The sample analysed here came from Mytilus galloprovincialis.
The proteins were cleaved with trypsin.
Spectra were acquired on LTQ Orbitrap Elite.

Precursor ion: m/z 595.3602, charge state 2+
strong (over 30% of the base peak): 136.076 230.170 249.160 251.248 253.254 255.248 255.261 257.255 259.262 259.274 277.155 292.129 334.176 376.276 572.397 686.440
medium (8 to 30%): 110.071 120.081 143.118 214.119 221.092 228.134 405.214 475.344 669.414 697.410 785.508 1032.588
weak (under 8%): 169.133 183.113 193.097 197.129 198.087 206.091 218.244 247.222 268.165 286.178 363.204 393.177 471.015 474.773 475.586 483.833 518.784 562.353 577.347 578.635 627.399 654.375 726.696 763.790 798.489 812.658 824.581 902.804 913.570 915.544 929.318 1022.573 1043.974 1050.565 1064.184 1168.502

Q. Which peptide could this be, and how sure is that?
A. LYGAVNPVK[+229.1629]
Chance of being right: 0.99

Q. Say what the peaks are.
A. 376.276 -> y1; 475.344 -> y2; 572.397 -> y3; 686.440 -> y4; 785.508 -> y5; 913.570 -> y7; 277.155 -> b2; 334.176 -> b3; 405.214 -> b4; 669.414 -> y4-NH3; 249.160 -> a2; 228.134 -> int GAV; 292.129 -> int YGA; 136.076 -> Y immonium; 230.170 -> intact tag